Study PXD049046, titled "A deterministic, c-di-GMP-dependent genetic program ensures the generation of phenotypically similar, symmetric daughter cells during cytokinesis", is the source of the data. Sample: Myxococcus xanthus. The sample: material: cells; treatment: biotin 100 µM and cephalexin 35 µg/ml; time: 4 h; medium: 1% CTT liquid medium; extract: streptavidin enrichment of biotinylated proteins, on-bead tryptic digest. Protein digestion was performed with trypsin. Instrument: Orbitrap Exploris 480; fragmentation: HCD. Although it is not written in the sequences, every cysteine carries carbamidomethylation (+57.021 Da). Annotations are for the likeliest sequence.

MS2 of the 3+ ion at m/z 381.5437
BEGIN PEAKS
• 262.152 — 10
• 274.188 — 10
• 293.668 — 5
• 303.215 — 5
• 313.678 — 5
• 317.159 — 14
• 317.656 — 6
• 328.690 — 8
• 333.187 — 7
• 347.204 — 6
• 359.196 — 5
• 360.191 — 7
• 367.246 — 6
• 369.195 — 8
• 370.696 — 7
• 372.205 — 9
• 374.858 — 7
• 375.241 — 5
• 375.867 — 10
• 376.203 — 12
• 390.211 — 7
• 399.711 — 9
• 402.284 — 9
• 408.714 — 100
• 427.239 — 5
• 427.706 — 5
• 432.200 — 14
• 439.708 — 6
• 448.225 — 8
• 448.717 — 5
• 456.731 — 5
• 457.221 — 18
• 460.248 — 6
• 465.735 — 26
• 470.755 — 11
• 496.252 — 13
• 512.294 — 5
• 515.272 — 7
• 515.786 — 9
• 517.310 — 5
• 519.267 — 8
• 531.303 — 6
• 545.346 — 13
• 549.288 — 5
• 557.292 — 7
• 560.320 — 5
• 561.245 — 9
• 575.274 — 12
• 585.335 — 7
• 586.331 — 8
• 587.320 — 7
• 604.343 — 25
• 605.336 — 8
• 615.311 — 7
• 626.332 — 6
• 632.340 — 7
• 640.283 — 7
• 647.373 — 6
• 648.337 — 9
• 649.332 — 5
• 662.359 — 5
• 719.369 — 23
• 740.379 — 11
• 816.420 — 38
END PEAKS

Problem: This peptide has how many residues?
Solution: Residues: 10.

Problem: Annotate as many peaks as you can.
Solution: 274.188 = y2, 402.284 = y3, 517.310 = y4, 604.343 = y5, 719.369 = y6, 360.191 = y6(2+), 816.420 = y7, 408.714 = y7(2+), 465.735 = y8(2+), 515.272 = y9(2+), 586.331 = y5-H2O, 587.320 = y5-NH3, 293.668 = y5-H2O(2+), 399.711 = y7-H2O(2+), 456.731 = y8-H2O(2+), 457.221 = y8-NH3(2+), 375.867 = precursor-NH3(3+), 376.203 = precursor-NH3(3+) isotope

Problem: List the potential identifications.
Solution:
1) IVNPDSDKVR (confidence 0.99)